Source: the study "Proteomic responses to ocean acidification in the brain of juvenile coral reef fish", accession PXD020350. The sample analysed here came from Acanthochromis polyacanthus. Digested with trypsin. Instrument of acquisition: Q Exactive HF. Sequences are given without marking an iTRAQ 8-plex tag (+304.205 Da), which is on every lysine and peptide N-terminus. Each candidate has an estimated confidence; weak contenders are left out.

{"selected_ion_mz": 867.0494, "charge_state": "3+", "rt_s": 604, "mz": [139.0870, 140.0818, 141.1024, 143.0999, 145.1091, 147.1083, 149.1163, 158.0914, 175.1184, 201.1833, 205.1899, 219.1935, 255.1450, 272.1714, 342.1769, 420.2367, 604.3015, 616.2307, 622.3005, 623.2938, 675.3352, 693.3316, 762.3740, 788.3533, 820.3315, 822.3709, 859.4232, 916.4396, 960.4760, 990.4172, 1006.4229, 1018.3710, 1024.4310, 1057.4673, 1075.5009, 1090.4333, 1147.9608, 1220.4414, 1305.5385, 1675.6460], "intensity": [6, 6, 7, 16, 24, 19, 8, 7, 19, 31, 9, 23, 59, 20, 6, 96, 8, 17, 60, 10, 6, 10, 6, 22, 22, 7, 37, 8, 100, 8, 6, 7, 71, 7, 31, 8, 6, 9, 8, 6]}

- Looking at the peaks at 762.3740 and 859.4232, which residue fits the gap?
  Observed 97.0492, residue mass 97.0528, matched to proline (P).

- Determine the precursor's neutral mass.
  The value is 2598.126 Da, the product of (m/z − 1.00728) and 3.

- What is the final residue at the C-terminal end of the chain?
  Arginine, symbol R.

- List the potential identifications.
  DSDAESDGGRDDDTPSASASSPR [0.99]

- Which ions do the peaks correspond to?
  960.4760 is y10; 420.2367 is b1; 1024.4310 is b7; 622.3005 is b3; 255.1450 is y2-NH3; 859.4232 is y9; 1075.5009 is y11; 788.3533 is y16++; 820.3315 is b13++; 272.1714 is y2; 175.1184 is y1; 693.3316 is b4; 604.3015 is y6; 1305.5385 is y13; 1090.4333 is y22++; 158.0914 is y1-NH3; 822.3709 is b5; 1006.4229 is b7-H2O; 675.3352 is y7; 342.1769 is y3-NH3; 762.3740 is y8

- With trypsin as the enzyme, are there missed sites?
  The peptide has 1, after R10.

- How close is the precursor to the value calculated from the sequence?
  We calculate m/z 867.0480, so the error is +1.7 ppm.

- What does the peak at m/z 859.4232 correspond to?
  The signal at m/z 859.4232 corresponds to y9, namely the last 9 residues (PSASASSPR), charge 1+.

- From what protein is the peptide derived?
  MTCL family member 3a (A0A3Q1EX84), residues 647 to 669.